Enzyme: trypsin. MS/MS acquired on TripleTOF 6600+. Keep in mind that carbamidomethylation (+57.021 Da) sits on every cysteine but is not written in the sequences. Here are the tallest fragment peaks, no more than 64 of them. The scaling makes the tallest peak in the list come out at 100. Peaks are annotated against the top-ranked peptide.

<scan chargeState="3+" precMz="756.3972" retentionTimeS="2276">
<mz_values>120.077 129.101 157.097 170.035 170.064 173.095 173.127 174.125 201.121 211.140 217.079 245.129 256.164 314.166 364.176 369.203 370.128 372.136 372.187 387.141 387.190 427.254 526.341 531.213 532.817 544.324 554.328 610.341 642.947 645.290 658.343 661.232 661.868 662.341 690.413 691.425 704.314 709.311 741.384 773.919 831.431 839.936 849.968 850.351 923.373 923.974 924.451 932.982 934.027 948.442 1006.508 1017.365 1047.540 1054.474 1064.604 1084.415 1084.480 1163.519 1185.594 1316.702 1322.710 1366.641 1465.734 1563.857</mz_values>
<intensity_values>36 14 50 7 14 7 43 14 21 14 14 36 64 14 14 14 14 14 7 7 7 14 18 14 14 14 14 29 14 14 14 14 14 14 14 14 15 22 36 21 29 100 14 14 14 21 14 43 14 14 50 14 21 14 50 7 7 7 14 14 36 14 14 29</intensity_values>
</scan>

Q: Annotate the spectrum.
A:
  129.101 a(2)
  157.097 b(2)
  256.164 b(3)
  369.203 y(3)
  372.187 internal-LSGN
  610.341 y(5)
  741.384 y(6)
  773.919 y(14)-NH3++
  831.431 y(15)-NH3++
  839.936 y(15)++
  923.974 y(16)-H2O++
  924.451 y(16)-NH3++
  932.982 y(16)++
  1006.508 y(17)++
  1047.540 y(18)-NH3++
  1064.604 y(9)
  1322.710 y(12)
  1563.857 y(14)

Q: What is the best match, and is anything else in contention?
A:
  GVVFWDQLSGNPLLMLQGHR | 0.99

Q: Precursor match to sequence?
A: The theoretical value, m/z 756.3966, yields a relative error of +0.7 ppm.